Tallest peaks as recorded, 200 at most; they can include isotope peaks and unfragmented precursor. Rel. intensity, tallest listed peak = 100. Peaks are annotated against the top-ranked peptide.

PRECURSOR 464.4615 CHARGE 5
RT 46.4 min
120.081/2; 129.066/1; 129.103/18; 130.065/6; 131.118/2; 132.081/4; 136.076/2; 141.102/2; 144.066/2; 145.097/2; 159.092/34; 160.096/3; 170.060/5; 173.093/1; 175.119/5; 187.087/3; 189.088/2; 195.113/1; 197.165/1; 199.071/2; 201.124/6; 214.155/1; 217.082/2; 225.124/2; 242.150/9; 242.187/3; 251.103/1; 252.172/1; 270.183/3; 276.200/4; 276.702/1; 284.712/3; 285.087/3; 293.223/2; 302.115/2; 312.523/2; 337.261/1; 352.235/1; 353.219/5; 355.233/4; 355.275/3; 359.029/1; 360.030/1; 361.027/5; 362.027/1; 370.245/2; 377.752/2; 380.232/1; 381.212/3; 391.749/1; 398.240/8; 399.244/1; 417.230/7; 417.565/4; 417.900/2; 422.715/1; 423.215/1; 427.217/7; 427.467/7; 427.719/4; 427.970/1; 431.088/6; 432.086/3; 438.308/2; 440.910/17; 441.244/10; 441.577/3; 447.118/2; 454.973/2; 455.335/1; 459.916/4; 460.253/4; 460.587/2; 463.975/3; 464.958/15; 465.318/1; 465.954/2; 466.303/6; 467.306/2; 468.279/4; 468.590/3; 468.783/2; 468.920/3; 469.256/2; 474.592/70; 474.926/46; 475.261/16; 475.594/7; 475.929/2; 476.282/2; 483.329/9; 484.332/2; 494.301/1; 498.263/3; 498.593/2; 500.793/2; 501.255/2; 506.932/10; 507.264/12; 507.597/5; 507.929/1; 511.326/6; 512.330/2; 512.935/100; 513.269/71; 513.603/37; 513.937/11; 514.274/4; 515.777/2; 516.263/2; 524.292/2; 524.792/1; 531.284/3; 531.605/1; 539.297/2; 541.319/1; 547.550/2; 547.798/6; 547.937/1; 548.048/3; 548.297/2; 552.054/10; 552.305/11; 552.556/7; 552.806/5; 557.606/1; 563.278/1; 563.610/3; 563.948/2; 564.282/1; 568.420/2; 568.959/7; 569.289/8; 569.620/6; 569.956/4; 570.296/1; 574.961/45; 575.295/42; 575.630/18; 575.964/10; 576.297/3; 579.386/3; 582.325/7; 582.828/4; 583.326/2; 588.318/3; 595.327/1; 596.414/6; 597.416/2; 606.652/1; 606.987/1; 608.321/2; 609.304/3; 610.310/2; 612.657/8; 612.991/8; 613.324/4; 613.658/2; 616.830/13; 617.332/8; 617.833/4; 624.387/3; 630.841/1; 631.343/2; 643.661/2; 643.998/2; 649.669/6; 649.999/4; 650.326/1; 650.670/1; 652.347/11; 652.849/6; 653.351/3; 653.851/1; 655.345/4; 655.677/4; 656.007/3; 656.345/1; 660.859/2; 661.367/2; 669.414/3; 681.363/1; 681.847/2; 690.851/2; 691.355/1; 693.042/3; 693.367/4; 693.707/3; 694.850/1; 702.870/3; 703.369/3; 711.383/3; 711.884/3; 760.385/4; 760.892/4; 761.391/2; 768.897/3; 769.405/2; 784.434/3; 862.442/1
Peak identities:
y13^3+: 512.94
y13^3+ isotope: 513.27
y12^3+: 474.59
y12^3+ isotope: 474.93
y14^3+: 574.96
y14^3+ isotope: 575.30
y13^3+ 2nd isotope: 513.60
W immonium: 159.09
y14^3+ 2nd isotope: 575.63
y11^3+: 440.91
y12^3+ 2nd isotope: 475.26
y10-NH3^2+: 616.83
y13^3+ 3rd isotope: 513.94
y11-NH3^2+: 652.35
y14^3+ 3rd isotope: 575.96
y11^3+ isotope: 441.24
int LQ: 242.15
b4: 483.33
y15^3+ isotope: 612.99
y15^3+: 612.66
y10-NH3^2+ isotope: 617.33
y12^3+ 3rd isotope: 475.59
y10^3+: 417.23
int SI: 201.12
b5: 596.41
b4-NH3: 466.30
y11-NH3^2+ isotope: 652.85
y1: 175.12
y7^2+: 468.28
y16^3+ isotope: 655.68
int LQL: 355.23
y13-NH3^2+ isotope: 760.89
y13-NH3^2+: 760.39
y16^3+: 655.35
y15^3+ 2nd isotope: 613.32
y10^3+ isotope: 417.57
y10-NH3^2+ 2nd isotope: 617.83
W immonium isotope: 160.10
y12^2+: 711.38
b2: 242.19
y11^3+ 2nd isotope: 441.58
y13^2+: 768.90
y9-NH3^2+: 588.32
y16^3+ 2nd isotope: 656.01
y17^3+: 693.04
y11-NH3^2+ 2nd isotope: 653.35
y12-NH3^2+ isotope: 703.37
y12-NH3^2+: 702.87
y12^2+ isotope: 711.88
b5-NH3: 579.39
int DT-CO: 189.09
b5 isotope: 597.42
y11^2+: 660.86
y13^2+ isotope: 769.41
y8-NH3^2+: 524.29
int TA-CO: 145.10
F immonium: 120.08
int DT: 217.08
y7^3+: 312.52
y10^3+ 2nd isotope: 417.90
y15^3+ 3rd isotope: 613.66
y11^2+ isotope: 661.37
a5: 568.42
y4: 476.28
b4 isotope: 484.33
y13-NH3^2+ 2nd isotope: 761.39
y7^2+ isotope: 468.78
int WD: 302.12
int DT-H2O: 199.07
int KLQ: 370.25
b4-NH3 isotope: 467.31
b3-H2O: 337.26
y11-NH3^2+ 3rd isotope: 653.85
y16^3+ 3rd isotope: 656.35
int LQ-CO: 214.16
y8-NH3^2+ isotope: 524.79
b6^2+: 391.75
int AG: 129.07
int TA: 173.09
a4: 455.34
Putative peptide: IKLQLWDTAGQERFRSITR
Confidence: possible, 50%
Also possible: IKLQIWDTAGQERFRSITR (possible, 50%)
I/L variants: identical fragment masses.
Neutral mass: 2317.271 Da

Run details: Derived from Homo sapiens. Proteins were digested with trypsin. Fragmentation | HCD.